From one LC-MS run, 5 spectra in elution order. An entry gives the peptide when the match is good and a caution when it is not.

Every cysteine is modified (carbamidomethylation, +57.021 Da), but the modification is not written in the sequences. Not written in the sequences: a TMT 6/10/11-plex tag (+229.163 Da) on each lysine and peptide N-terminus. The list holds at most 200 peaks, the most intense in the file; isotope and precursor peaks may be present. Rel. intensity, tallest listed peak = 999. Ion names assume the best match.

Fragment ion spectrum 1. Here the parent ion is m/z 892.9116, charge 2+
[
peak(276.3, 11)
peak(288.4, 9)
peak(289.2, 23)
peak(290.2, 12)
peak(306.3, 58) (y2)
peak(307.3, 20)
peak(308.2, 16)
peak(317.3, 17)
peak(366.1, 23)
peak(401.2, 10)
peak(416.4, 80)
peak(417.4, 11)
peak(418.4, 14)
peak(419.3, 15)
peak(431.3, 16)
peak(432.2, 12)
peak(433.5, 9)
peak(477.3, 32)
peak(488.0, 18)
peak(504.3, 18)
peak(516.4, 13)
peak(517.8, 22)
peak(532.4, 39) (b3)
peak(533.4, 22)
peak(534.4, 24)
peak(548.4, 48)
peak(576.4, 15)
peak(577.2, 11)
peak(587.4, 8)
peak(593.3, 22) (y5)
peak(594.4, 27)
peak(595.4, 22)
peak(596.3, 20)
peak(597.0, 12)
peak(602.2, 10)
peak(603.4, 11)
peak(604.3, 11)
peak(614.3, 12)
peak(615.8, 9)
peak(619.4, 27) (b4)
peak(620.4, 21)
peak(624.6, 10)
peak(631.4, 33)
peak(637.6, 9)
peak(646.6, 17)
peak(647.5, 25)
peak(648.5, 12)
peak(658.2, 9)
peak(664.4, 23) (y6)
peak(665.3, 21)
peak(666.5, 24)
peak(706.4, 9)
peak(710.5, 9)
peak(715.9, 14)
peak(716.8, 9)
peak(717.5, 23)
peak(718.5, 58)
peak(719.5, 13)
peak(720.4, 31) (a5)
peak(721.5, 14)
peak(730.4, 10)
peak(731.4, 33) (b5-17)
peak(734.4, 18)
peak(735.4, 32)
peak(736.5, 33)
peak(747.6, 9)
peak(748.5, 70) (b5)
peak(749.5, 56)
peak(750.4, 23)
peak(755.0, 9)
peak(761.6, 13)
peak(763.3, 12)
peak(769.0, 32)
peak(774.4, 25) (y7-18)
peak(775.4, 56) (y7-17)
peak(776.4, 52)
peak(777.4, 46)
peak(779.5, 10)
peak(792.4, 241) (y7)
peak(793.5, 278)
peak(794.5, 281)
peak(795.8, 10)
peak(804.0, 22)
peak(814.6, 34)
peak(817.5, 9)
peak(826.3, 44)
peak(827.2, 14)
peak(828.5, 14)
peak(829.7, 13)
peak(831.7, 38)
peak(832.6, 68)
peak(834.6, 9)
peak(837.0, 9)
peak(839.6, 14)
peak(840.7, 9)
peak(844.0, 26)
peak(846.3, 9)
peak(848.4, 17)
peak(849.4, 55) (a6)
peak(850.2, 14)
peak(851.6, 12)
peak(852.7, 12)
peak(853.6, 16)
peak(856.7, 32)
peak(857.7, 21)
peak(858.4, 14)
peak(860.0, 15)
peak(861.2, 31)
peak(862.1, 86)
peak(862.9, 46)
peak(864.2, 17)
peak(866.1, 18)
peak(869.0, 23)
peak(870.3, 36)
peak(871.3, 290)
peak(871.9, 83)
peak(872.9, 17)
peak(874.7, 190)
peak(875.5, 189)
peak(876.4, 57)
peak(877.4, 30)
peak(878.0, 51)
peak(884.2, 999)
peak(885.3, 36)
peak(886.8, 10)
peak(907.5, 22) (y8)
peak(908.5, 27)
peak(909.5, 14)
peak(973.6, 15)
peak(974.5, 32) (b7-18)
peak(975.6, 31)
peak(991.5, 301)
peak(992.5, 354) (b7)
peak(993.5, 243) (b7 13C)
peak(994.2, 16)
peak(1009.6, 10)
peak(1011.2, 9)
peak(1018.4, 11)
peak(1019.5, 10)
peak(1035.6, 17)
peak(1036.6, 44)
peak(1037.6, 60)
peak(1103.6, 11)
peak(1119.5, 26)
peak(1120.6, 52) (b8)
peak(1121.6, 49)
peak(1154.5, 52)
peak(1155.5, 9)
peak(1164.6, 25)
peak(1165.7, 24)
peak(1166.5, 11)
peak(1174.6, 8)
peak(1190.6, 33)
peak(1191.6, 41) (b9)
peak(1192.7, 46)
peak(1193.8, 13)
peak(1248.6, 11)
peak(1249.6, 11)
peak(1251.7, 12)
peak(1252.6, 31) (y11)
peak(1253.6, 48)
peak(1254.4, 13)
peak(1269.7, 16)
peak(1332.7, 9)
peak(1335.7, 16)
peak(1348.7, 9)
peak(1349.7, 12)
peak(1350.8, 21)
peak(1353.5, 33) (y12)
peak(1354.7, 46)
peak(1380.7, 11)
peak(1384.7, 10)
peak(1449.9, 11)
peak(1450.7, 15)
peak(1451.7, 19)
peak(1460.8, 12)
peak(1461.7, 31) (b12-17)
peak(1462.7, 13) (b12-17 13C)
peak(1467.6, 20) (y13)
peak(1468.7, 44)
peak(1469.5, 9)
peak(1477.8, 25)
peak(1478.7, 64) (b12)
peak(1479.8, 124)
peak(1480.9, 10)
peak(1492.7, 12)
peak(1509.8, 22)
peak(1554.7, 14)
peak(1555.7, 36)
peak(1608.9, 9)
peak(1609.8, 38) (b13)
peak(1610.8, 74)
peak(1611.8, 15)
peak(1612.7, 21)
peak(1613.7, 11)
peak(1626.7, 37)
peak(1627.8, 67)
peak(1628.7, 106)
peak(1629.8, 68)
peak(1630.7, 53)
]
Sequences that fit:
1. SNTSEQ(deam)DQAGTEMR isolated at M+1, 65%
2. SNTSEQDQ(deam)AGTEMR isolated at M+1, 15%
3. SNTSEQDQAGTEMR isolated at M+2, 5%
Deamidation and a 13C precursor both add about 1 Da.

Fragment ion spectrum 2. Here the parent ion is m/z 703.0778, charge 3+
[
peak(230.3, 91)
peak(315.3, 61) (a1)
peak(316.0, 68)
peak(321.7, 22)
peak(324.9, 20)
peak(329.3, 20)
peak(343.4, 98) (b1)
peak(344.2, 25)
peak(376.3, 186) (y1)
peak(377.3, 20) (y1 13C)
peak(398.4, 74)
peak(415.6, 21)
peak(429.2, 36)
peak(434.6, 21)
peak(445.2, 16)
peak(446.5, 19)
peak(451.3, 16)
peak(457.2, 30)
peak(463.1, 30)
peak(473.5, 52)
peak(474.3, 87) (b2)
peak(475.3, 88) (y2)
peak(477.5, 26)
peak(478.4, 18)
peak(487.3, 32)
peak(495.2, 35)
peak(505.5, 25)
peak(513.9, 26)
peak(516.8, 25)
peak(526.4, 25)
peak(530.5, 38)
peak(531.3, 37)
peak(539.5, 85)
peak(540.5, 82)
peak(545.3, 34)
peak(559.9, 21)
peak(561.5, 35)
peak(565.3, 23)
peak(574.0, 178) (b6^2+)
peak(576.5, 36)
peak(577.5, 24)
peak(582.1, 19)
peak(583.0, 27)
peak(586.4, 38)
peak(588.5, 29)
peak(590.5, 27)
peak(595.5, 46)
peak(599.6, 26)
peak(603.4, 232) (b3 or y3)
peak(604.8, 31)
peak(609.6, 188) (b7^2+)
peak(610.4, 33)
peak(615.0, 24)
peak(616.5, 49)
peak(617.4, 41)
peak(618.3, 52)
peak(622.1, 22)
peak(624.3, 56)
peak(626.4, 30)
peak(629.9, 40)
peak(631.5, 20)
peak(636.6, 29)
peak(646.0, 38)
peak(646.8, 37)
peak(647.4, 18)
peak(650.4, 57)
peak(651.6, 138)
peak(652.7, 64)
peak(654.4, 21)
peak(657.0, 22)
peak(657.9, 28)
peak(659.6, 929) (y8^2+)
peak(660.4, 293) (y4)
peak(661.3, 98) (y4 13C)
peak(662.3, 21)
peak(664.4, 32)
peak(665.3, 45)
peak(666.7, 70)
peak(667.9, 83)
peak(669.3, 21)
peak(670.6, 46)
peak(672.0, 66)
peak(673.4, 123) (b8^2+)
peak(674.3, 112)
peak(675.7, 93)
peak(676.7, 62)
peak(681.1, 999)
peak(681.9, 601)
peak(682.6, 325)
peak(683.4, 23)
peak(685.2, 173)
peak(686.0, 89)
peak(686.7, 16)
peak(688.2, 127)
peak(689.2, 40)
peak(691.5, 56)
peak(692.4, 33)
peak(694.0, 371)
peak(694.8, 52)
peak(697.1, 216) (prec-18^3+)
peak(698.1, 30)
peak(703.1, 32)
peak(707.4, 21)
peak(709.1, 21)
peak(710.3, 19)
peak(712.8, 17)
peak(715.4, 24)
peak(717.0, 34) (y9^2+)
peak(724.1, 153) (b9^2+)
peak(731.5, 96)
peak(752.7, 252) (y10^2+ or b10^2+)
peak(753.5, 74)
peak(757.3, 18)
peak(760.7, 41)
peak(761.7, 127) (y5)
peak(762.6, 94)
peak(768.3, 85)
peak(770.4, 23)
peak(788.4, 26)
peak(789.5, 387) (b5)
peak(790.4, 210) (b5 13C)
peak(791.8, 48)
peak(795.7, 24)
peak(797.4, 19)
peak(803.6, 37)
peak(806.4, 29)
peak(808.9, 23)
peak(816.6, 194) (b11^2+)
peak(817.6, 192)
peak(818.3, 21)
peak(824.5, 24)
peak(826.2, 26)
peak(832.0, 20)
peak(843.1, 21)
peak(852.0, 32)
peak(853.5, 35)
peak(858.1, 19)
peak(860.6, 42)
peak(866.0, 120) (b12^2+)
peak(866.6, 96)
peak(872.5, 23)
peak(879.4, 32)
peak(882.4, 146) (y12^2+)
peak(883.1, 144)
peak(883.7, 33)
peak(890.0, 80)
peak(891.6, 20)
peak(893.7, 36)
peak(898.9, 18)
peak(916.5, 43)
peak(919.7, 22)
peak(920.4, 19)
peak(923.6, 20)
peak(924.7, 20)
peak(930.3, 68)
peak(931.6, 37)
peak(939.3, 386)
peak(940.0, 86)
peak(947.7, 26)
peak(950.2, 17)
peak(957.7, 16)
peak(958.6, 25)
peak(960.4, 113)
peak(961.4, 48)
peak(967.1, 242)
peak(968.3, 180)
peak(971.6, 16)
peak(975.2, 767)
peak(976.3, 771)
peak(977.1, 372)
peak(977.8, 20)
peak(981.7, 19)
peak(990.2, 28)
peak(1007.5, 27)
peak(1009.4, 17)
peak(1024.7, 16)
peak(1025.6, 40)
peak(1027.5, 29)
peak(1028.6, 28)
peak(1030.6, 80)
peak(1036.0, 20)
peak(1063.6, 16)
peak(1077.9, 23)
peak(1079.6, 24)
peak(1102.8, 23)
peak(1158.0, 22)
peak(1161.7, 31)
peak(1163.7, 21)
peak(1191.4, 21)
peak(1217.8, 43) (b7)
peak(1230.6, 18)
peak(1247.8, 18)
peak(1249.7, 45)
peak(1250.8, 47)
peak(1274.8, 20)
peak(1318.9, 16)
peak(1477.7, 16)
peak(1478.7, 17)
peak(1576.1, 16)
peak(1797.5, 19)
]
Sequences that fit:
1. LMEADKAQTGQVK isolated at M+1, 99%
Order not fixed by the main ion series: E3-A4, G10-Q11

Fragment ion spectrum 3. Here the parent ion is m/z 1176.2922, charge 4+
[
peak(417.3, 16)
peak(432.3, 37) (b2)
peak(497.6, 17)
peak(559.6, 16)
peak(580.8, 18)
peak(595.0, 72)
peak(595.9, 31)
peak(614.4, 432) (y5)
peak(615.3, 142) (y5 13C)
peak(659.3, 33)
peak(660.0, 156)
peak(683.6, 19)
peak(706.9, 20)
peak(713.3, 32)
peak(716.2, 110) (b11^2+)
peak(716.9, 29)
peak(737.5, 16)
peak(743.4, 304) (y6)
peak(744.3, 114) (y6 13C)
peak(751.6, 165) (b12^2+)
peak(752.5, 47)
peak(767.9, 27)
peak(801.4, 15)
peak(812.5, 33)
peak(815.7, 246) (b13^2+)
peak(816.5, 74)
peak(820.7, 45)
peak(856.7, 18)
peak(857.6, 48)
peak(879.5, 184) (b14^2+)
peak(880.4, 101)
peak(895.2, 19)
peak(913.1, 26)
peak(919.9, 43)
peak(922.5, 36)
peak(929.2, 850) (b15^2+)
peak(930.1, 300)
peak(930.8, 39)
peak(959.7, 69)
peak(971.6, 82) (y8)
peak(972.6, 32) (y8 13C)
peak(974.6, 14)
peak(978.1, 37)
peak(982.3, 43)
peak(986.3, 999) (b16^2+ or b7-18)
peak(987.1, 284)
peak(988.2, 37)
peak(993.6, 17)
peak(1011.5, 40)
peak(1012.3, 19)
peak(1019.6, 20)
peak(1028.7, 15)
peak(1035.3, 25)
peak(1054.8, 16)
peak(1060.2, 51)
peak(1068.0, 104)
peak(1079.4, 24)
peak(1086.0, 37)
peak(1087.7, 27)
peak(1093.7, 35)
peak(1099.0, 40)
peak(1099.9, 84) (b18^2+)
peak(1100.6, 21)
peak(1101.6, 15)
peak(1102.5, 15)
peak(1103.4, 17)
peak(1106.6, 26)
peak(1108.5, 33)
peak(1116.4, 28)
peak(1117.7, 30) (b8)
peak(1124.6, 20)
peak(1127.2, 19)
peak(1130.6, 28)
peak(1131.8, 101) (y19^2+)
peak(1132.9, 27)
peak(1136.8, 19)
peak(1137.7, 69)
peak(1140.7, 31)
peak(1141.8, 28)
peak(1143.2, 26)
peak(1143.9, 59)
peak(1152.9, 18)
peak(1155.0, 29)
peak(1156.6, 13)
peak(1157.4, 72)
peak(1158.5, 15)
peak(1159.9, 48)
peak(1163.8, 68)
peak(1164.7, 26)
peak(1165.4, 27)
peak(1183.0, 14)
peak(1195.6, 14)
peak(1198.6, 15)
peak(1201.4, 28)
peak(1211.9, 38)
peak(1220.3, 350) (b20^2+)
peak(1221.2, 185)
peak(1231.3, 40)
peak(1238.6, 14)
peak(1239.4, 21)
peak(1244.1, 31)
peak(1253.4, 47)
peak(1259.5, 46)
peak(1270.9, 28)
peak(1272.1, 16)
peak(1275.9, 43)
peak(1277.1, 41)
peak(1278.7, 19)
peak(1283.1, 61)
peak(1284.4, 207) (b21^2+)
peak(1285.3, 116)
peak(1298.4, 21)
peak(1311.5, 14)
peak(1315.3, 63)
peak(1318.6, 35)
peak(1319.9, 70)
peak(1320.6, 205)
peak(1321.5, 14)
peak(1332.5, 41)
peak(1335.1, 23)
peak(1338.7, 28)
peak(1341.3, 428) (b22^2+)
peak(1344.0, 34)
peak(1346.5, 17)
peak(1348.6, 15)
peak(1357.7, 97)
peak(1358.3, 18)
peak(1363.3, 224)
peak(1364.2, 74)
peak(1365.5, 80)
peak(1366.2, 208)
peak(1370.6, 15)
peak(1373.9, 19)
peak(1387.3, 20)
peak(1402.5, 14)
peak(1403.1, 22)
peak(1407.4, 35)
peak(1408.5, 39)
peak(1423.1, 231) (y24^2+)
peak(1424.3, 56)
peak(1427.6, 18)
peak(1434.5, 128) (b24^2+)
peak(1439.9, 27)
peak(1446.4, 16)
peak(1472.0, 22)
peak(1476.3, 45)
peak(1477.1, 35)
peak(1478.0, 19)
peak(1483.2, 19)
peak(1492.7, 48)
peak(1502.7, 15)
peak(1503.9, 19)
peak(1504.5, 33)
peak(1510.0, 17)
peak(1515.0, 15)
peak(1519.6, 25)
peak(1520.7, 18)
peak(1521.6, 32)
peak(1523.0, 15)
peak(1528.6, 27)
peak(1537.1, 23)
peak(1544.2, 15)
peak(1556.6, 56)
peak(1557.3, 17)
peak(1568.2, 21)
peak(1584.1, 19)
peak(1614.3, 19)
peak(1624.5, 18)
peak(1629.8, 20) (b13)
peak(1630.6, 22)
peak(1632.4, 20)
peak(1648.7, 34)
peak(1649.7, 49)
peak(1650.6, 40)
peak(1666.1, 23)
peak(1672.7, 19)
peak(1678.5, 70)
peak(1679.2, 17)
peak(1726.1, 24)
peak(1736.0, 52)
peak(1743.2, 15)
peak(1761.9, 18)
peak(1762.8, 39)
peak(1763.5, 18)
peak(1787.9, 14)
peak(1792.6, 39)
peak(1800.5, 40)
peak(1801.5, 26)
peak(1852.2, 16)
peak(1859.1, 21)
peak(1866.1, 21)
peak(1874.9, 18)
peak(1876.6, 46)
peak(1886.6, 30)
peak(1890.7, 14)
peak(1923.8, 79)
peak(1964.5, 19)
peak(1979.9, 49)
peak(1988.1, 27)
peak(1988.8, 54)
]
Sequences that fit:
1. SDASREELAELAQQVN(deam)PEEIQLGEDEDEDEMDLEPNEVR isolated at M+1, 40%
2. SDASREELAELAQQVNPEEIQ(deam)LGEDEDEDEMDLEPNEVR isolated at M+1, 35%
3. SDASREELAELAQQVNPEEIQLGEDEDEDEMDLEPNEVR isolated at M+2, 10%
4. none of these, 15%
Deamidation and a 13C precursor both add about 1 Da.

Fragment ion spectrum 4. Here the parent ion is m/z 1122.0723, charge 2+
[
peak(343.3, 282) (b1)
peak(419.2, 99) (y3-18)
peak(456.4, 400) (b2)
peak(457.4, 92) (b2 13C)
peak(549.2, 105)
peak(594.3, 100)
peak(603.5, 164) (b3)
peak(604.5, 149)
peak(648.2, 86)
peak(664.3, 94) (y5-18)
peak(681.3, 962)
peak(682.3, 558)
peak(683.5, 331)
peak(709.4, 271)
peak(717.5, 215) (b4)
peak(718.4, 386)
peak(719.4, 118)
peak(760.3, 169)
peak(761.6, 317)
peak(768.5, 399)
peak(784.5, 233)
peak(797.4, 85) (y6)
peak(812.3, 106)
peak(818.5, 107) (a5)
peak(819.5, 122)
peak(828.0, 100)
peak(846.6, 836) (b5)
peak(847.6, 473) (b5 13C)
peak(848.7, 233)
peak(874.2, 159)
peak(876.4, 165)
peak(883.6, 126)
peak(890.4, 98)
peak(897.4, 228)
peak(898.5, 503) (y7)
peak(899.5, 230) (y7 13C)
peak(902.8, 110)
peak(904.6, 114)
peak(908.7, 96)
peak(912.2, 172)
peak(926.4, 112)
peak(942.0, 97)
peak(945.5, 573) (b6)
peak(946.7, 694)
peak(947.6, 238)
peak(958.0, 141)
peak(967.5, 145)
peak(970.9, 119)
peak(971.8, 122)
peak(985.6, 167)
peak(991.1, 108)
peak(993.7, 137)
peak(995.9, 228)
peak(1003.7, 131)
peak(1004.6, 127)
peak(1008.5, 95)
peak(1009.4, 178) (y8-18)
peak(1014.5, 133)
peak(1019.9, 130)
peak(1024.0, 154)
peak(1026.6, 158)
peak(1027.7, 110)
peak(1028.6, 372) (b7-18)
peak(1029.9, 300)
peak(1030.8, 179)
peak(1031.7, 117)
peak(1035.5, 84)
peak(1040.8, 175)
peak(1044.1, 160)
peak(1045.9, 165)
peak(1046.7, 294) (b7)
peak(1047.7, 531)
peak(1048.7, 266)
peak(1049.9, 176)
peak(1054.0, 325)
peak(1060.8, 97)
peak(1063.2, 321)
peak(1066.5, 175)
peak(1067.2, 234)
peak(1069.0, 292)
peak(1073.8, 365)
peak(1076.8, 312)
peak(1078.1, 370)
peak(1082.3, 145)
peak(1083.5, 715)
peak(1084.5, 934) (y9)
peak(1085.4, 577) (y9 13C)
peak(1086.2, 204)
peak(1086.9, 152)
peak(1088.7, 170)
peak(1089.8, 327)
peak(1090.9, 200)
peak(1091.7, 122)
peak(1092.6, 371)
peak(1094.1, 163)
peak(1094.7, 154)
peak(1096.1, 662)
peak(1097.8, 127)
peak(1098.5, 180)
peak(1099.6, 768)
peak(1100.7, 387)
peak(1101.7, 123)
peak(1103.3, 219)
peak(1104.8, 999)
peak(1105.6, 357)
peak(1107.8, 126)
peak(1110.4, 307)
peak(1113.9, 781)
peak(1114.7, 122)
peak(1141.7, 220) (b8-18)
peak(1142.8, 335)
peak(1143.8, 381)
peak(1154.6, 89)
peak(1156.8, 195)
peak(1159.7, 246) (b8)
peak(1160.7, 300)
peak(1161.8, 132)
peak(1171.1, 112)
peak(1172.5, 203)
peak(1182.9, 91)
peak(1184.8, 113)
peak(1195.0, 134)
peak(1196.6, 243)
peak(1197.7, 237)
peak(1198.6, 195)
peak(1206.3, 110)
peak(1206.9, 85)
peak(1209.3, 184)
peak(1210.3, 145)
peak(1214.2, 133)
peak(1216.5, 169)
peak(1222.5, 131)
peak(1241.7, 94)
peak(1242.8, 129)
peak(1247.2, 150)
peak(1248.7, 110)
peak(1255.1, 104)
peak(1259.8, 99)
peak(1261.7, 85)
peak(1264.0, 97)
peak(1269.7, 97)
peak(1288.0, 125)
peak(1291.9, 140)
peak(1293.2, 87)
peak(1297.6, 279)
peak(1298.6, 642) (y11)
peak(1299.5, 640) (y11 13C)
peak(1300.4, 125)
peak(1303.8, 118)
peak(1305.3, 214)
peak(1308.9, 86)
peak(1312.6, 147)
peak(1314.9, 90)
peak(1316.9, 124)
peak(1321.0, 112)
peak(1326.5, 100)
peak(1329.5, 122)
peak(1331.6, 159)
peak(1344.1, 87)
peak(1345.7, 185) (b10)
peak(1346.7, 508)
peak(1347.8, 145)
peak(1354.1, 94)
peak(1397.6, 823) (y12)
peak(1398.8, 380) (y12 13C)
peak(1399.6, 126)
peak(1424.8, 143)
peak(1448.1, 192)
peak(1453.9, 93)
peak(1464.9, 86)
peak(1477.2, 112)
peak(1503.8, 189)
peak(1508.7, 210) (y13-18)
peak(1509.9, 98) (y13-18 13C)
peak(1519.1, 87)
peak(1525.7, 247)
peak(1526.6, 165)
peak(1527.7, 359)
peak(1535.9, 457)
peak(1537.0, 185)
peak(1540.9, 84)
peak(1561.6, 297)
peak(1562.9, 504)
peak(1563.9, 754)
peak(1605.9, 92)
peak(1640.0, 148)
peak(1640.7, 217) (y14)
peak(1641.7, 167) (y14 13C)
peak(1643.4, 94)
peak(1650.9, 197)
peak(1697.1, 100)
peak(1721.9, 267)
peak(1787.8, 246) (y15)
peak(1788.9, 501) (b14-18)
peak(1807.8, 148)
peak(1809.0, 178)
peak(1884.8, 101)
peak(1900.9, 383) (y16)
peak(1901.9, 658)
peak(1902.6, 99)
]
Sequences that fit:
1. ILFNEVTIGETDNMFN(deam)R, 55%
2. ILFNEVTIGETDN(deam)MFNR, 30%
3. none of these, 15%

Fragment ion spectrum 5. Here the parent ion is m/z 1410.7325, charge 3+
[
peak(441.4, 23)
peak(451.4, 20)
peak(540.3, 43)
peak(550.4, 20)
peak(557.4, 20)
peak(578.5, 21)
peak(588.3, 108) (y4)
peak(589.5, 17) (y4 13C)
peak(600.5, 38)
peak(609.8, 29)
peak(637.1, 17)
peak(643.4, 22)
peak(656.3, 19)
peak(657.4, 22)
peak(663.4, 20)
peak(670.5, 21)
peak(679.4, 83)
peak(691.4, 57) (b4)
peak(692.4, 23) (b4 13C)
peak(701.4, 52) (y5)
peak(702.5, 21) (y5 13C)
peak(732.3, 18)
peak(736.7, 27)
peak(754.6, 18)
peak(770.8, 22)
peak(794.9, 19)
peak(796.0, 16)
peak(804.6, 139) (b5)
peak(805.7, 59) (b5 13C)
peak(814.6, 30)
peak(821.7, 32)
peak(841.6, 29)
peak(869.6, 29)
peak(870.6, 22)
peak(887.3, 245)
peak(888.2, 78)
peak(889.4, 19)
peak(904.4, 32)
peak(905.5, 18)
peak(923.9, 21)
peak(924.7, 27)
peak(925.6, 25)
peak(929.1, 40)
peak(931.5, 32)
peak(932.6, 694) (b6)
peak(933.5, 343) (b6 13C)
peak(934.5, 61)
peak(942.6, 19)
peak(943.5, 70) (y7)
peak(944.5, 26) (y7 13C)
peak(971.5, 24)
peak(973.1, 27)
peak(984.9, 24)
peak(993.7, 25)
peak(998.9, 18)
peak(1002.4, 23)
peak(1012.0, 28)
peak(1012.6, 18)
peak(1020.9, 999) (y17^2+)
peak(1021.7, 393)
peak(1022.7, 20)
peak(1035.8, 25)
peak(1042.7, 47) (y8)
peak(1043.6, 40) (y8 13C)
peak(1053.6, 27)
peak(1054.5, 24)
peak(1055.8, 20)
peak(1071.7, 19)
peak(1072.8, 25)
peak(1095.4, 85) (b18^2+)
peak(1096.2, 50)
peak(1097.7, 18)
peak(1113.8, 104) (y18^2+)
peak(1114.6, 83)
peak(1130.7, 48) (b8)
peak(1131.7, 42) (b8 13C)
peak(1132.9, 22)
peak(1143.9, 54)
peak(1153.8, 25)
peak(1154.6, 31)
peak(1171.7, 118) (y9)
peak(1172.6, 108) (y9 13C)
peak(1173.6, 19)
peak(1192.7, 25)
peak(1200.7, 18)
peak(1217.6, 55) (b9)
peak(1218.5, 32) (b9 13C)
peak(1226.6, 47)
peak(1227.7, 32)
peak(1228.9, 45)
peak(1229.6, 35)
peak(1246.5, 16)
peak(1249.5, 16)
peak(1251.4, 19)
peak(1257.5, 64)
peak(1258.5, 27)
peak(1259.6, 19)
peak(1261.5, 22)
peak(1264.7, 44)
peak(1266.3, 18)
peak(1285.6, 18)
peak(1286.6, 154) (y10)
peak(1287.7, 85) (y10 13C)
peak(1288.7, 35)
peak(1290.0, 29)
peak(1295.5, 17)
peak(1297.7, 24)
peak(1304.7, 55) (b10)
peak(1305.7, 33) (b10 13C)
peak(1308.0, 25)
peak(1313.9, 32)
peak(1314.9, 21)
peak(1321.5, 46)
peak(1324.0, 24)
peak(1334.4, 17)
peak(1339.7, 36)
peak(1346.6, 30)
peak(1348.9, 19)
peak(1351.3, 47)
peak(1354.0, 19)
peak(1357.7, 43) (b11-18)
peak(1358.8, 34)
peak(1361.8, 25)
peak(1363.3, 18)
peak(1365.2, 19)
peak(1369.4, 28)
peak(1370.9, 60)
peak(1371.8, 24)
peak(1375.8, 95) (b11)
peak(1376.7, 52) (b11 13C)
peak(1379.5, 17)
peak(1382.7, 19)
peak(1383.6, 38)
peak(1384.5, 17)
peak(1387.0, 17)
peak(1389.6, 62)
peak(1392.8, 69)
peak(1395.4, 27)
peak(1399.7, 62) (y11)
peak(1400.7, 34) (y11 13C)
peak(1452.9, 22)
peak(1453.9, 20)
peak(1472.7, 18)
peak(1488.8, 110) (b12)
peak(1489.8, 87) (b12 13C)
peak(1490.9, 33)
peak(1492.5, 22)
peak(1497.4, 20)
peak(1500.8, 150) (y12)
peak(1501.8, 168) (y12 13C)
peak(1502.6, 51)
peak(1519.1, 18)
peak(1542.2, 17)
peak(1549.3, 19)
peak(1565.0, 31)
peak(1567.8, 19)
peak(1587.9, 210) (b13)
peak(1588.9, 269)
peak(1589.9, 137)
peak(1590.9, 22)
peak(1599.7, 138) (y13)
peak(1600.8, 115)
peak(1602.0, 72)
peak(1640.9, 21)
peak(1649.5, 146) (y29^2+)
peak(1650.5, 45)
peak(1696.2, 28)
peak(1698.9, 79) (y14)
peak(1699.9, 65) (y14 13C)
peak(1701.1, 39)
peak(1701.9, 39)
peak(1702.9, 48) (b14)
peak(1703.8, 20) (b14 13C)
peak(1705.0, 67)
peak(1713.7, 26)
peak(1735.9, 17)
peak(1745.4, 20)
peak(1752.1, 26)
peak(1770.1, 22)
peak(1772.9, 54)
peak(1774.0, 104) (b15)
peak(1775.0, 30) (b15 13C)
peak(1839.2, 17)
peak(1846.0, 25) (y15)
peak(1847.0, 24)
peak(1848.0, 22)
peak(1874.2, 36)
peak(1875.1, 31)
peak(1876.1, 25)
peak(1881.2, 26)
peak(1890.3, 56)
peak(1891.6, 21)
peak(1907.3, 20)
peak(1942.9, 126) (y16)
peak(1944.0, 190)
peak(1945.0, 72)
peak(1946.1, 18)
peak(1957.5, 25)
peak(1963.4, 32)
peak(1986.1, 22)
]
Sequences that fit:
1. STCLLQPTSSALVN(deam)ATEWPPFVVTLDEVELIHFER isolated at M+1, 75%
2. STCLLQPTSSALVNATEWPPFVVTLDEVELIHFER isolated at M+2, 15%
Deamidation and a 13C precursor both add about 1 Da.

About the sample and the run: The sample comes from Homo sapiens. Digestion enzyme: trypsin. Recorded with CID fragmentation (instrument: Orbitrap Fusion Lumos). Low-resolution MS/MS; allow 0.5 m/z on fragment masses.